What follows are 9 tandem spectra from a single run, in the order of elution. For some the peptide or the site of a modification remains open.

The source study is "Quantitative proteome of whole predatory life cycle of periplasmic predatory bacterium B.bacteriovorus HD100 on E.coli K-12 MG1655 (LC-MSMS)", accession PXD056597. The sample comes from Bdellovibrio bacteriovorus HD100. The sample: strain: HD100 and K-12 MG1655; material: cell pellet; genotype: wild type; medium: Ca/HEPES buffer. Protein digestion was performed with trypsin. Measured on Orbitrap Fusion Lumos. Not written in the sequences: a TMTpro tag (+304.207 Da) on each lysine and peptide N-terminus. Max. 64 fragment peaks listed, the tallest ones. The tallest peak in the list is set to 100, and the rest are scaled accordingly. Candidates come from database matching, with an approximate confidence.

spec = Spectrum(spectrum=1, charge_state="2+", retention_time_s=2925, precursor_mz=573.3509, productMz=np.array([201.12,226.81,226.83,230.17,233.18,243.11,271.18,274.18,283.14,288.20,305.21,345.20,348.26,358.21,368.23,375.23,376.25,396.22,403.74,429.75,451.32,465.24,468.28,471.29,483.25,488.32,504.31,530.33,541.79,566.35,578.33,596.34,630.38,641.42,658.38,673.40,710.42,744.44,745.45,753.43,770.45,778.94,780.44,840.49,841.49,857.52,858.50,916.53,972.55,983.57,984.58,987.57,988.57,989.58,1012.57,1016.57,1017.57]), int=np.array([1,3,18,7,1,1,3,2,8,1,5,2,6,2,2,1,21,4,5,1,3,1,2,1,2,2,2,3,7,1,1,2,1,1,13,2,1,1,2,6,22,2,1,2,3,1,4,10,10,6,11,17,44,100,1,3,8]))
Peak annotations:
* 770.45 = y7
* 376.25 = b1
* 658.38 = b4
* 283.14 = internal PGQ
* 753.43 = y7-17
* 348.26 = a1
* 305.21 = cleaved tag
* 396.22 = internal PGQI
* 858.50 = b6
* 271.18 = y2-17
* 530.33 = b3
* 488.32 = y4
* 358.21 = y3-17
* 673.40 = y6
* 483.25 = internal PGQIS
* 596.34 = internal PGQISI
* 840.49 = b6-18
* 375.23 = y3
* 288.20 = y2
* 471.29 = y4-17
Proposed sequence: APGQISIR
ID confidence: 99%
Alternative assignments: none in contention

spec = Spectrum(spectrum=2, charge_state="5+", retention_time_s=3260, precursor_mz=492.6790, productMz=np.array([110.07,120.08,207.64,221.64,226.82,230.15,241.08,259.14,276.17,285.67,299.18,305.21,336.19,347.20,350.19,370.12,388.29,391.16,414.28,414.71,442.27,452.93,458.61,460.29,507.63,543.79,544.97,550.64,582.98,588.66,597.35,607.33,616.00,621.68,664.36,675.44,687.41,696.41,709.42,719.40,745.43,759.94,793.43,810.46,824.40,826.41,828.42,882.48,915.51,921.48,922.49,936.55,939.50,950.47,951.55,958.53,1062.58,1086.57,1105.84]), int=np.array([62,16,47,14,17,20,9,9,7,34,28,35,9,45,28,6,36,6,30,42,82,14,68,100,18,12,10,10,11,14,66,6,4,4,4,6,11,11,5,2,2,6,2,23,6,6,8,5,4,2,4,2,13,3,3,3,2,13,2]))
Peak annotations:
* 460.29 = y4
* 442.27 = b1
* 458.61 = b6^3+
* 597.35 = y5
* 110.07 = imm(H)
* 347.20 = y3
* 414.71 = b4^2+
* 305.21 = cleaved tag
* 285.67 = b2^2+
* 414.28 = a1
* 299.18 = y5^2+
* 350.19 = b3^2+
* 810.46 = y7
* 507.63 = b7^3+
* 120.08 = imm(F)
* 588.66 = b9^3+
* 221.64 = b1^2+
* 939.50 = y8
* 1086.57 = y9
* 543.79 = y9^2+
* 687.41 = b6^2+
* 696.41 = y6
* 550.64 = b8^3+
* 259.14 = y2-17
* 828.42 = b4
* 276.17 = y2
* 759.94 = y10^2+
* 675.44 = internal ELK
* 391.16 = internal FEN
* 882.48 = b9^2+
* 709.42 = internal KFE
* 621.68 = b10^3+
* 921.48 = y8-18
* 793.43 = y7-17
Proposed sequence: HQEELKFENVHLATR
ID confidence: 99%
Alternative assignments: none in contention

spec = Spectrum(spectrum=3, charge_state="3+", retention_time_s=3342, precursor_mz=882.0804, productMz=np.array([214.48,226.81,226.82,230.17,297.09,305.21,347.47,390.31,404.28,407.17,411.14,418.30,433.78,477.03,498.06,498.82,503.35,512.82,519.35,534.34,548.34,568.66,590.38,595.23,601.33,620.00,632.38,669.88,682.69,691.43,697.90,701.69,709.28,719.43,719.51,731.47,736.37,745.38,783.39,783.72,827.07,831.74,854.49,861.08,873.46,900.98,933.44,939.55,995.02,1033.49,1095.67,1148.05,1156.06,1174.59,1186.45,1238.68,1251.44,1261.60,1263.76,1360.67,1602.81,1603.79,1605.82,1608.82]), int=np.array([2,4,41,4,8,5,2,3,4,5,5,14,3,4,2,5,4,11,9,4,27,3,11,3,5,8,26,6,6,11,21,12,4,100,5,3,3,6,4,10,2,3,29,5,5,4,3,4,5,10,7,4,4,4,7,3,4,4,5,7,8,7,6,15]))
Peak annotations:
* 548.34 = b5^2+
* 632.38 = b7^2+
* 697.90 = b8^2+
* 512.82 = b4^2+
* 297.09 = y2
* 1095.67 = b5
* 1186.45 = y13-64
* 995.02 = b14^2+
* 407.17 = internal PGHD
* 411.14 = y4
* 1263.76 = b7
* 305.21 = cleaved tag
* 1174.59 = b19^2+
* 900.98 = b12^2+
* 595.23 = internal PGHDGM
* 433.78 = b2^2+
Proposed sequence: KESAAPAMPGHDGMGGMGGM[Oxidation]M
ID confidence: 60%
Alternative assignments: KESAAPAMPGHDGMGGMGGMM[Oxidation] (confidence 30%)
The doubt is over which residue is modified.

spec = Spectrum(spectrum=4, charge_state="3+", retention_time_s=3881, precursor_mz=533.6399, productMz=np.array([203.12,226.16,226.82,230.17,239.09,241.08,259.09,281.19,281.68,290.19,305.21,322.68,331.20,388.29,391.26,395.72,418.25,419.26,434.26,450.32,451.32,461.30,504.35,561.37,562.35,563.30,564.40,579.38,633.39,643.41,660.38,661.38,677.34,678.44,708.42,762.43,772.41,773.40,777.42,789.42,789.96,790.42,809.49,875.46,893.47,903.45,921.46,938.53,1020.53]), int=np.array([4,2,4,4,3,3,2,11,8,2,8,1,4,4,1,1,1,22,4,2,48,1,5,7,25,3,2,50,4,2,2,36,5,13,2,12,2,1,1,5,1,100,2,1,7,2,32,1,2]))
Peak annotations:
* 790.42 = b4
* 579.38 = y2
* 451.32 = y1
* 661.38 = b3
* 921.46 = b5
* 562.35 = y2-17
* 419.26 = b1
* 678.44 = y3
* 762.43 = a4
* 281.68 = y2-17^2+
* 305.21 = cleaved tag
* 893.47 = a5
* 561.37 = y2-18
* 504.35 = a2
* 633.39 = a3
* 241.08 = internal EE-18
* 290.19 = y2^2+
* 226.16 = y1^2+
* 259.09 = internal EE
* 903.45 = b5-18
* 1020.53 = b6
* 772.41 = b4-18
* 809.49 = y4
* 773.40 = b4-17
* 391.26 = a1
* 938.53 = y5
Proposed sequence: NLEEMVQK
ID confidence: 99%
Alternative assignments: none in contention

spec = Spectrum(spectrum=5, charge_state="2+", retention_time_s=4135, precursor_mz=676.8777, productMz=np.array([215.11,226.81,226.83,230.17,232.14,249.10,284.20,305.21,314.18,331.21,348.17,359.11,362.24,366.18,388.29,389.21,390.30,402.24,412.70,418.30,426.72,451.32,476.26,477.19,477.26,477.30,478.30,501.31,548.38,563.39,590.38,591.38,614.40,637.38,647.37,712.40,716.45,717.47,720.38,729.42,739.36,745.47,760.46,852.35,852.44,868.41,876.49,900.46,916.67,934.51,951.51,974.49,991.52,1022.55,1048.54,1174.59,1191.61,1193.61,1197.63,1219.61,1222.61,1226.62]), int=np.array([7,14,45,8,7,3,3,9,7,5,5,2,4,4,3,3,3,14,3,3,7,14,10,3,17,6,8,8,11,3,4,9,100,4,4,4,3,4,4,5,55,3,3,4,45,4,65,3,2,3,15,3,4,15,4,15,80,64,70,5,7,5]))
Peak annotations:
* 614.40 = y6
* 876.49 = y8
* 739.36 = b4
* 852.44 = b5
* 477.26 = b2
* 951.51 = b6
* 1022.55 = b7
* 402.24 = y4
* 305.21 = cleaved tag
* 501.31 = y5
* 314.18 = y3-17
* 232.14 = y2
* 215.11 = y2-17
* 729.42 = y7
* 331.21 = y3
* 362.24 = b1
* 991.52 = y9
* 712.40 = y7-17
* 284.20 = internal LVA
* 974.49 = y9-17
Proposed sequence: GDFDLVAVGR
ID confidence: 99%
Alternative assignments: none in contention

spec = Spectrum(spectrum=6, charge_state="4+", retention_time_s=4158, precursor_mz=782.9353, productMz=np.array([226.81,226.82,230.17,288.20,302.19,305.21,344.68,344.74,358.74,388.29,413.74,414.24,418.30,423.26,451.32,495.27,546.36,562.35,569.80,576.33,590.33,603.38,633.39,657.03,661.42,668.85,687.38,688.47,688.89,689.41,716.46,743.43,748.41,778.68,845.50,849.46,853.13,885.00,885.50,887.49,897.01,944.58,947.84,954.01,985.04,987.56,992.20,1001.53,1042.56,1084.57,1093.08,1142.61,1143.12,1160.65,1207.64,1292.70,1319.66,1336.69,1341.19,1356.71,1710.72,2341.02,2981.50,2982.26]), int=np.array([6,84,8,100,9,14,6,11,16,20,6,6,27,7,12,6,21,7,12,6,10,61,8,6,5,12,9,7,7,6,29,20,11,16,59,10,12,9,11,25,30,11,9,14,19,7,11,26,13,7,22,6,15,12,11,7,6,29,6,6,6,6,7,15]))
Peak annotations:
* 288.20 = y2
* 603.38 = b3
* 845.50 = b5
* 897.01 = b11^2+
* 716.46 = b4
* 1336.69 = y12
* 418.30 = b1
* 1001.53 = y9
* 887.49 = y8
* 1093.08 = y17^2+
* 546.36 = b2
* 985.04 = y15^2+
* 778.68 = p-17^4+
* 1143.12 = y18^2+ isotope
* 305.21 = cleaved tag
* 1042.56 = y16^2+
* 1160.65 = b8
* 668.85 = y12^2+
* 569.80 = y10^2+
* 748.41 = internal DAEK
* 885.50 = y13^2+ isotope
* 944.58 = b6
* 590.33 = y13^3+
* 947.84 = b21^3+
* 885.00 = y13^2+
* 687.38 = y6
* 633.39 = internal AEK
* 562.35 = internal EK
* 688.47 = a4
* 1084.57 = y17-17^2+
* 987.56 = b13-17^2+
* 1142.61 = y18^2+
* 1319.66 = y12-17
* 657.03 = y15^3+
Proposed sequence: IQGIEVTDAEKPTHNSLNIGDIR
ID confidence: 99%
Alternative assignments: none in contention

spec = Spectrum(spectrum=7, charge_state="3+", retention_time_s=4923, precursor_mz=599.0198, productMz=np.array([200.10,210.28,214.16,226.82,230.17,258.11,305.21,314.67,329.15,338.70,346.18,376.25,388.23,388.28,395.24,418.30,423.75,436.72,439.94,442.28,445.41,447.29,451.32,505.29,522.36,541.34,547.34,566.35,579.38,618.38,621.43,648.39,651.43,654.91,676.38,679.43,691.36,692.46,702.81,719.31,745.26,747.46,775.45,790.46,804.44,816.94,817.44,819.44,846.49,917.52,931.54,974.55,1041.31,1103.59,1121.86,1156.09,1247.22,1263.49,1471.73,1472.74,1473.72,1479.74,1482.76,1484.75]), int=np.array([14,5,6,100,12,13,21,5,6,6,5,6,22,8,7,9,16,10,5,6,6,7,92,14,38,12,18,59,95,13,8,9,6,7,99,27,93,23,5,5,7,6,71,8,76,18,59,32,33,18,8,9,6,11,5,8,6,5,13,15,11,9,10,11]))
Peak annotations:
* 676.38 = b3
* 579.38 = y3
* 451.32 = y1
* 775.45 = b4
* 522.36 = y2
* 846.49 = b5
* 692.46 = y4
* 305.21 = cleaved tag
* 547.34 = b2
* 1103.59 = b7
* 648.39 = a3
* 418.30 = b1
* 974.55 = b6
* 329.15 = internal AQE
Proposed sequence: LEEVAQELGAK
ID confidence: 99%
Alternative assignments: none in contention

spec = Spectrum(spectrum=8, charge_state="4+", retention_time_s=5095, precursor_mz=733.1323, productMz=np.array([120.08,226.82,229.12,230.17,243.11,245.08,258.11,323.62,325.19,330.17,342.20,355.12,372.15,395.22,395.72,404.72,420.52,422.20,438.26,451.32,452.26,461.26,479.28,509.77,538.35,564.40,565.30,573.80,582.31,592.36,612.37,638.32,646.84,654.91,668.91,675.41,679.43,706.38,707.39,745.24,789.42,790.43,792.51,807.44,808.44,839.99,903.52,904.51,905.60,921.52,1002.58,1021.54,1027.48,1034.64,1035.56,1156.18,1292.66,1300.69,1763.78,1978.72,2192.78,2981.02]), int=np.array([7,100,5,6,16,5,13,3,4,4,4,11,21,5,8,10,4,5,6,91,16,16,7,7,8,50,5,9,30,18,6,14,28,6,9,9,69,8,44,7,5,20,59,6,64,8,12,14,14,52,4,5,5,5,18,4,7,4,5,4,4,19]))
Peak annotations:
* 451.32 = y1
* 452.26 = y5^2+
* 903.52 = y5
* 675.41 = y3
* 706.38 = b3
* 538.35 = y2
* 120.08 = imm(F)
* 807.44 = b4
* 789.42 = b4-18
* 1021.54 = b6
* 1002.58 = y6
Proposed sequence: NTWTVDEVDFSTDLVDLHSK
ID confidence: 90%
Alternative assignments: none in contention
Probable second peptide in the scan: SSLDTLNQEILDIK/3 at m/z 733.09, with b2 479.28, y2 564.40, b3 592.36, y3 679.43, b4 707.39, y4 792.51, b5 808.44, y5 905.60, b6 921.52, y6 1034.64, b7 1035.56, b9 1292.66

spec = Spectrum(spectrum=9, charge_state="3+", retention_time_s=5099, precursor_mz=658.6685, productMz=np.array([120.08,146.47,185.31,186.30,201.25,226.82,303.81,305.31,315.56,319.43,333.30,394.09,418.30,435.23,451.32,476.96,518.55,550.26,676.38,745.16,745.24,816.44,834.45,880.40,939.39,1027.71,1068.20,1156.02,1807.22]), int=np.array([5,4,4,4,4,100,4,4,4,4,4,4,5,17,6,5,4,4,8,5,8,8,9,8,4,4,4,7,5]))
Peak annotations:
* 435.23 = y3
* 834.45 = b5
* 816.44 = b5-18
* 676.38 = b3
* 880.40 = y7
* 120.08 = imm(F)
* 418.30 = b1
* 550.26 = y4
Proposed sequence: IEEASLFAQMDPYR
ID confidence: 90%
Alternative assignments: none in contention